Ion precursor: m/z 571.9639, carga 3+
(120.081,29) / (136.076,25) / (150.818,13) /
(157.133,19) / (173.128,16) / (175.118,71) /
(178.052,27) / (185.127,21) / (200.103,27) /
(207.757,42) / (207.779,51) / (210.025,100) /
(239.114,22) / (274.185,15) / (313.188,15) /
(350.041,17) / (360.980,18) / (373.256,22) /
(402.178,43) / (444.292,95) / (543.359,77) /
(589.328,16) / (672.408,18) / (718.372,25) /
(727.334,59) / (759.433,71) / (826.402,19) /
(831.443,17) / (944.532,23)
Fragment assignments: 175.12 y1; 274.19 y2; 373.26 y3; 444.29 y4; 543.36 y5; 672.41 y6; 759.43 y7; 239.11 b2; 402.18 b3; 727.33 b6; 826.40 b7; 136.08 immonium Y
Assignment: THYPLDVESEVAVVR (confidence 0.99)
Elemental formula: C76H120N20O25 | Calculated monoisotopic mass: 1712.8733 Da | Precursor mass error: -2.0 ppm | Backbone bonds with an ion: 11 of 14 | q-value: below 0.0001 | Protein: Magnesium chelatase subunit ChlI (RAM_25115, A0A9R0NZH4) | Location: 252-266 | Stretches of unproven order: T1-H2, P4-D6

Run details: The sample was sourced from Amycolatopsis mediterranei S699. Sample conditions: material: cells. For digestion, trypsin was used. Source instrument: Q Exactive.